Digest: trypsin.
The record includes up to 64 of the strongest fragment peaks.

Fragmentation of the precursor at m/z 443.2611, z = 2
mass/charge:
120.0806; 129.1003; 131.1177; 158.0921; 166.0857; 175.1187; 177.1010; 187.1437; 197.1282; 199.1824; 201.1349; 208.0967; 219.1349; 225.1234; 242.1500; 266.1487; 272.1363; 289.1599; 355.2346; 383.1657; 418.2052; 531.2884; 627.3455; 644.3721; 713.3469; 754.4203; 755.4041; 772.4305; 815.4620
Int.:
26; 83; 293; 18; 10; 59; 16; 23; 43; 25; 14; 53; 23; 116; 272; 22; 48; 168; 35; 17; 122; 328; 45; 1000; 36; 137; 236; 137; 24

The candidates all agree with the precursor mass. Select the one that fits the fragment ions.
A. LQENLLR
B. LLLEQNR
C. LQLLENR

Answer: C (LQLLENR).

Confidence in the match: 99%
Peak assignments:
- 158.0921: y1-17
- 175.1187: y1
- 225.1234: b2-17
- 242.1500: b2
- 266.1487: y4^2
- 272.1363: y2-17
- 289.1599: y2
- 355.2346: b3
- 418.2052: y3
- 531.2884: y4
- 627.3455: y5-17
- 644.3721: y5
- 754.4203: y6-18
- 755.4041: y6-17
- 772.4305: y6